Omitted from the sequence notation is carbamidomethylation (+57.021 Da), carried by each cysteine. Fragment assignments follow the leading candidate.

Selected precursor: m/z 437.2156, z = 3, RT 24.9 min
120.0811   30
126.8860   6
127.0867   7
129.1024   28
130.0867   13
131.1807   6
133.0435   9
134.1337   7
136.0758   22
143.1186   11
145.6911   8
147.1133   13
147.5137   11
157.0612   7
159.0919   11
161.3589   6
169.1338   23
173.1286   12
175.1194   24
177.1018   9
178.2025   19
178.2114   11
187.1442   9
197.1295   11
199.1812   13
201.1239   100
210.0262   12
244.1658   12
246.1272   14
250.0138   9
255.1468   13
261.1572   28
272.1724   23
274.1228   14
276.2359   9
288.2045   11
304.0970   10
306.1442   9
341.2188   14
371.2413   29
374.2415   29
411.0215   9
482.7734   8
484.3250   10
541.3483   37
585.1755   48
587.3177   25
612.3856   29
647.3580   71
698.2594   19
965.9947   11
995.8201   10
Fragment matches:
175.1194,y1
272.1724,y2
371.2413,y3
484.3250,y4
541.3483,y5
612.3856,y6
585.1755,b5
698.2594,b6
255.1468,y2-NH3
341.2188,internal AGLV
133.0435,C(cam) immonium
Best candidate: HCGDDIAGLVPR (firm)
Modified residues: only the fixed ones | Calculated mass: 1308.6245 Da | Backbone bonds with an ion: 7 of 11 | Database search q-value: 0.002 | Protein match: Regulator of nonsense transcripts 2 (UPF2, Q9HAU5) | Protein positions: 314-325 | Organism: Homo sapiens | Order not fixed by the main ion series: H1-D5

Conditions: Organism of origin: Homo sapiens. Sample details: material: cells; genotype: overexpression of Flag-tagged SETD5 and OGT; treatment: Thiamet-G (OGA inhibitor); extract: anti-FLAG immunoprecipitation, SETD5 gel band in-gel tryptic digest. The peptides result from digestion with trypsin. For these measurements the instrument was Orbitrap Fusion Lumos and fragmentation was done by HCD.